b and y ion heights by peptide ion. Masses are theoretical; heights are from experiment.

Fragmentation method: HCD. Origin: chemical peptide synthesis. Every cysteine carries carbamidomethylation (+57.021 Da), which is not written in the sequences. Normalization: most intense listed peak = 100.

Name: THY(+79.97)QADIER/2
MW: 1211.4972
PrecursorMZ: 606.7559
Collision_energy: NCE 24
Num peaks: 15
175.119 13 y1+
239.114 64 b2+
304.162 5 y2+
417.246 30 y3+
482.144 15 b3+
532.273 7 y4+
556.232 56 y8++
603.310 12 y5+
610.202 8 b4+
681.239 5 b5+
731.368 20 y6+
796.266 25 b6+
909.350 6 b7+
974.398 100 y7+
1038.393 10 b8+

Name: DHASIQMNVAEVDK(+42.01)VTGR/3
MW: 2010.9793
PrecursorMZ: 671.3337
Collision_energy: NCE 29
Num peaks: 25
175.119 9 y1+
232.140 30 y2+
253.093 15 b2+
324.130 7 b3+
326.656 6 b6++
333.188 35 y3+
392.176 5 b7++
408.732 5 y7++
411.162 5 b4+
432.257 29 y4+
449.198 32 b8++
498.732 54 b9++
524.246 20 b5+
602.362 40 y5+
652.305 78 b6+
717.389 67 y6+
783.345 29 b7+
816.457 67 y7+
897.388 72 b8+
945.500 77 y8+
996.457 22 b9+
1016.537 100 y9+
1067.494 7 b10+
1115.605 18 y10+
1196.536 9 b11+

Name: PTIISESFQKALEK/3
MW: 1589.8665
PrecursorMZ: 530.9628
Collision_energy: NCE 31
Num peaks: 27
147.113 73 y1+
199.108 68 b2+
276.155 16 y2+
312.192 29 b3+
389.239 15 y3+
425.276 14 b4+
432.253 9 y7++
460.277 27 y4+
475.769 34 y8++
512.308 13 b5+
540.290 15 y9++
566.306 3 b10++
583.806 83 y10++
588.372 27 y5+
601.824 10 b11++
640.348 100 y11++
641.350 26 b6+
658.366 10 b12++
696.890 81 y12++
716.430 21 y6+
728.383 8 b7+
747.414 78 y13++
863.499 14 y7+
950.531 17 y8+
1079.573 9 y9+
1166.605 35 y10+
1279.689 10 y11+